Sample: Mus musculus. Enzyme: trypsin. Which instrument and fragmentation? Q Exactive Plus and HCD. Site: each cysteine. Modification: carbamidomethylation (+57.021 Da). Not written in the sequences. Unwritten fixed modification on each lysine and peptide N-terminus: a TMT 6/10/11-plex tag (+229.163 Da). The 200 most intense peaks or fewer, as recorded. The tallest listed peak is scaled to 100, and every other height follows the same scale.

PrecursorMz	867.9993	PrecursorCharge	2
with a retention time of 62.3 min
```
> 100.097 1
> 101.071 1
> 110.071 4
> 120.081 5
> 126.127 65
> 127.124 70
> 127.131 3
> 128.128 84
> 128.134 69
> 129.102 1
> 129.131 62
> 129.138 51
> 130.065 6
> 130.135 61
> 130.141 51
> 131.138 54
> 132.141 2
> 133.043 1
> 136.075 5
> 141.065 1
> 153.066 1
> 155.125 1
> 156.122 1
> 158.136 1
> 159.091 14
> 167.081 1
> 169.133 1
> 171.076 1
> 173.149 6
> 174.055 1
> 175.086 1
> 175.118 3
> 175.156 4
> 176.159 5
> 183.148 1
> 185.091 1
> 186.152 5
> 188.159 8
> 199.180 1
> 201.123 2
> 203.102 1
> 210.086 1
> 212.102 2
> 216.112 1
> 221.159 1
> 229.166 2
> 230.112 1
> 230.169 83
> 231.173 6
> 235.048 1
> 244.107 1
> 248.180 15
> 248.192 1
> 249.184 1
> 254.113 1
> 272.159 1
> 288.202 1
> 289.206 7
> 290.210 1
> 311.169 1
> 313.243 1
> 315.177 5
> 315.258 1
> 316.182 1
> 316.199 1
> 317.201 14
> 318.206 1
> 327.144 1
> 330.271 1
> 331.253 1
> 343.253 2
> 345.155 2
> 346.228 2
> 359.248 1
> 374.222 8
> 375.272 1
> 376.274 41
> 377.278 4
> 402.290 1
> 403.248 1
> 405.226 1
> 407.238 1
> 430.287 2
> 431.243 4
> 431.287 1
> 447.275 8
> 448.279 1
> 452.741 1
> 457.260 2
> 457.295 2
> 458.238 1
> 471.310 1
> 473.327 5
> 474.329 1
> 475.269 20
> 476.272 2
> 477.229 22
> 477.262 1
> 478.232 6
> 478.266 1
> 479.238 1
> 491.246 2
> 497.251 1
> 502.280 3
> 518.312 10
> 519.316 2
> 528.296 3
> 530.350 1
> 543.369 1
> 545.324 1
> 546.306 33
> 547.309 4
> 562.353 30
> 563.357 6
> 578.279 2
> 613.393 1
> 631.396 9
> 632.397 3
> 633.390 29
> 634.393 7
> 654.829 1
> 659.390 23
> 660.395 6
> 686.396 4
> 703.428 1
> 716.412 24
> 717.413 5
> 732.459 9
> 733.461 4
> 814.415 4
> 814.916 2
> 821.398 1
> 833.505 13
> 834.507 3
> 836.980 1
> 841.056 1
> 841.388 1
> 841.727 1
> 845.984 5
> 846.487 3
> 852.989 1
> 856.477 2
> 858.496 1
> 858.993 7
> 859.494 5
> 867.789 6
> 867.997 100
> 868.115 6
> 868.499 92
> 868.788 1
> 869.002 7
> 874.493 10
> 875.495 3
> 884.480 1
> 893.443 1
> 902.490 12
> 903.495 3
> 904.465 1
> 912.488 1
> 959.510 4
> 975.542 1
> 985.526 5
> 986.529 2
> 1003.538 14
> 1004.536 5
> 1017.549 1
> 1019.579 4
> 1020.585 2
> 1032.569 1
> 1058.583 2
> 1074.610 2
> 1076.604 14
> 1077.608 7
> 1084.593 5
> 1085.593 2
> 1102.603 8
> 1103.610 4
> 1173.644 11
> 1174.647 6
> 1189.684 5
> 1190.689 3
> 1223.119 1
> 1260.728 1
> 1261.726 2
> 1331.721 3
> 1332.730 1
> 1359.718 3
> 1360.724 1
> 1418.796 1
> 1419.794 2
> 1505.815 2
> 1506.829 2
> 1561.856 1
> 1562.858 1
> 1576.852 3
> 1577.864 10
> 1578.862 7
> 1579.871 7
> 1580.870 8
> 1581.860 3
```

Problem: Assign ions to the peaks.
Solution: 126.127 tag reporter; 127.124 tag reporter; 127.131 tag reporter; 128.128 tag reporter; 128.134 tag reporter; 129.131 tag reporter; 129.138 tag reporter; 130.135 tag reporter; 130.141 tag reporter; 131.138 tag reporter; 132.141 tag reporter isotope; 159.091 imm. W; 201.123 int. TV; 212.102 int. GTA-H2O; 216.112 int. GW-CO; 230.112 int. GTA; 230.169 cleaved tag; 231.173 cleaved tag isotope; 244.107 int. GW; 272.159 int. TVA; 289.206 a1; 290.210 a1 isotope; 317.201 b1; 318.206 b1 isotope; 327.144 int. GWT-H2O; 345.155 int. GWT; 346.228 a2; 359.248 y1-NH3; 374.222 b2; 376.274 y1; 377.278 y1 isotope; 447.275 a3; 448.279 a3 isotope; 457.260 b3-H2O; 458.238 int. LGWT; 475.269 b3; 476.272 b3 isotope; 518.312 a4; 519.316 a4 isotope; 528.296 b4-H2O; 545.324 y2-NH3; 546.306 b4; 547.309 b4 isotope; 562.353 y2; 563.357 y2 isotope; 631.396 a5; 632.397 a5 isotope; 633.390 y3; 634.393 y3 isotope; 659.390 b5; 660.395 b5 isotope; 716.412 b6; 717.413 b6 isotope; 732.459 y4; 733.461 y4 isotope; 833.505 y5; 834.507 y5 isotope; 858.993 parent-H2O^2+; 859.494 parent-H2O^2+ isotope; 867.997 parent^2+; 868.499 parent^2+ isotope; 869.002 parent^2+ 2nd isotope; 874.493 a7; 875.495 a7 isotope; 884.480 b7-H2O; 902.490 b7; 903.495 b7 isotope; 975.542 a8; 985.526 b8-H2O; 986.529 b8-H2O isotope; 1003.538 b8; 1004.536 b8 isotope; 1019.579 y6; 1020.585 y6 isotope; 1074.610 a9; 1076.604 y7; 1077.608 y7 isotope; 1084.593 b9-H2O; 1085.593 b9-H2O isotope; 1102.603 b9; 1103.610 b9 isotope; 1173.644 b10; 1174.647 b10 isotope; 1189.684 y8; 1190.689 y8 isotope; 1260.728 y9; 1331.721 a11; 1332.730 a11 isotope; 1359.718 b11; 1360.724 b11 isotope; 1418.796 y11

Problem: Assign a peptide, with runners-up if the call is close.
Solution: SGTALGWTVAWK
Match probability: 0.99

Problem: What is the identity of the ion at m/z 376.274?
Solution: m/z 376.274, ion y1, the last residue (K), charge 1+.

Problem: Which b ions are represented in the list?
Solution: b1, b2, b3, b4, b5, b6, b7, b8, b9, b10 and b11.

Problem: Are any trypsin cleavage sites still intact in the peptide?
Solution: The peptide contains none.